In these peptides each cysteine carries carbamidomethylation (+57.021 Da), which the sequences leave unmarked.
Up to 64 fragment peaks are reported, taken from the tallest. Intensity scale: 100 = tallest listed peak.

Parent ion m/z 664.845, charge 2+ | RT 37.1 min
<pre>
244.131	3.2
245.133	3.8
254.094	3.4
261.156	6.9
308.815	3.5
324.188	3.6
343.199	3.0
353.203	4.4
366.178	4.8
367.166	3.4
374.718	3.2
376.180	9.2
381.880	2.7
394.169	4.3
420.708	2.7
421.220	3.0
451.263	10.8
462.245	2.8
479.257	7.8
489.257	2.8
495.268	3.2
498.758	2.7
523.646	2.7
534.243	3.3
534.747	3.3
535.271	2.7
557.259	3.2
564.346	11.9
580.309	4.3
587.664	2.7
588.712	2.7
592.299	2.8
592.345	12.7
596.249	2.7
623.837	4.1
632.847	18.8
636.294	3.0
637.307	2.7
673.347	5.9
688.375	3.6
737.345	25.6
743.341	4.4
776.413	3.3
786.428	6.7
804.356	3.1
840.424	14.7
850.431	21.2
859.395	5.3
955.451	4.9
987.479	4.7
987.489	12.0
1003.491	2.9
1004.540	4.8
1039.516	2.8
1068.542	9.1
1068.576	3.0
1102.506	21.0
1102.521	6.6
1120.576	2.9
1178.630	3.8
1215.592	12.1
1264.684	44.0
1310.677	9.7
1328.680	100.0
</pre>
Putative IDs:
1) ILDHLTM[Oxidation]IDNK (0.99)
Elemental formula: C57H97N15O19S; Monoisotopic mass: 1327.6806 Da; Explained intensity: 61%; Cleavages seen: 9 of 10; Taxon: Bos taurus; Observed mass: 1327.675 Da; Order not shown by the fragments: N10-K11
Explained peaks: y(2)-NH3 at 244.13, y(2) at 261.16, b(3)-H2O at 324.19, int LDH at 366.18, y(3) at 376.18, b(7)²⁺ at 420.71, a(4) at 451.26, b(4) at 479.26, y(4) at 489.26, a(5) at 564.35, b(5) at 592.35, prec-CH4SO²⁺ at 632.85, y(5) at 636.29, y(6)-CH4SO at 673.35, y(6) at 737.35, y(7)-CH4SO at 786.43, b(7) at 840.42, y(7) at 850.43, y(8) at 987.49, b(9)-CH4SO at 1004.54, b(9) at 1068.54, y(9) at 1102.52, y(10) at 1215.59, prec at 1328.68

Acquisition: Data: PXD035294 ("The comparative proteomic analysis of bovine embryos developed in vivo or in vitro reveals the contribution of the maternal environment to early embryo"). The material is from Bos taurus. Recorded for this sample: material: pool of 4 embryos; time: 8-12 cell stage. Proteins were digested with trypsin. The instrument used was timsTOF.